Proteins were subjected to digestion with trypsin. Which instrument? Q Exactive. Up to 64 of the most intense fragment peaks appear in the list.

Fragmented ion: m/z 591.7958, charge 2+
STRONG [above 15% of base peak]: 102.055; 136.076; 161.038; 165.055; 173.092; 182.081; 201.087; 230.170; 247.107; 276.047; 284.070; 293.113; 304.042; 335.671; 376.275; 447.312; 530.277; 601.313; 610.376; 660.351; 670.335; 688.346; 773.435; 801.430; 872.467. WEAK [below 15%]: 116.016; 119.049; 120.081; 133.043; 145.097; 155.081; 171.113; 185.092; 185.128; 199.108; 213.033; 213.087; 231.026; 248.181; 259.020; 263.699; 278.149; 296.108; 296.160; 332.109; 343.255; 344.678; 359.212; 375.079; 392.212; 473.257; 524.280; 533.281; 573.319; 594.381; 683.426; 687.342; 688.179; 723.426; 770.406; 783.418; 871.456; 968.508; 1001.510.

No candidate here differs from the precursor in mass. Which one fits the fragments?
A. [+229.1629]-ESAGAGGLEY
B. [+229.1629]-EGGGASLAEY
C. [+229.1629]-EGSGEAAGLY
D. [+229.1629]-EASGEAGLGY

Choose B, [+229.1629]-EGGGASLAEY.

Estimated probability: 0.99
Assignments: y1 +Y = 182.081 | b1 +[+229.1629]-E = 359.212 | b3 +GG = 473.257 | b4 +G = 530.277 | b5 +A = 601.313 | b6 +S = 688.346 | b7 +L = 801.430 | b8 +A = 872.467 | b9 +E = 1001.510 | y2-H2O = 293.113 | b6-H2O = 670.335 | b7-H2O = 783.418 | a5 = 573.319 | a6 = 660.351 | a7 = 773.435 | internal-AE-CO = 173.092 | internal-LA = 185.128 | internal-AE = 201.087 | imm. E = 102.055 | imm. Y = 136.076 | intact tag = 230.170